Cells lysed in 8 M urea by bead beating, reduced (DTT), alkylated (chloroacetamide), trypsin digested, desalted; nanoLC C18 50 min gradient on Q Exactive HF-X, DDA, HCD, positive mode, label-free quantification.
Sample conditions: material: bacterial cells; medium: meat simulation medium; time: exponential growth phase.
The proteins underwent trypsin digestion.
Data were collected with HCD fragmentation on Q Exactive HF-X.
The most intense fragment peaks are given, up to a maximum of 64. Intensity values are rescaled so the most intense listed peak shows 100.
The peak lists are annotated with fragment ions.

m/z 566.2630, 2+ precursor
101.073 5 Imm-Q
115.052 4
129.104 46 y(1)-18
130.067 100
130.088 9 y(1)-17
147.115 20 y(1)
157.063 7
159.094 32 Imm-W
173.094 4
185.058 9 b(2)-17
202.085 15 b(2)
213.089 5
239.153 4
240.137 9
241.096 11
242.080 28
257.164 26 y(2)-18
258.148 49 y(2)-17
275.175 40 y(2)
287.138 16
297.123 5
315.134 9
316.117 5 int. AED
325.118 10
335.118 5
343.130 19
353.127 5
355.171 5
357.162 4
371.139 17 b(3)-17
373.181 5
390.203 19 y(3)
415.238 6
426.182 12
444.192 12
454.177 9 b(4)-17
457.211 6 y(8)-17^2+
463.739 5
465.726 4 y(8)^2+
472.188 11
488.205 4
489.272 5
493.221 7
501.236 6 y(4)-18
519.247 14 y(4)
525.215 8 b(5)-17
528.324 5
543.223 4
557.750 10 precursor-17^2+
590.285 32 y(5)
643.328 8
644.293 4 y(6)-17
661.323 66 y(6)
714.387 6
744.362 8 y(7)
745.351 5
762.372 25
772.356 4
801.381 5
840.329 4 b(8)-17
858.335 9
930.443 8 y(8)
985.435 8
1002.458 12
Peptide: SNWT[Dehydrated]AAEDQK 55%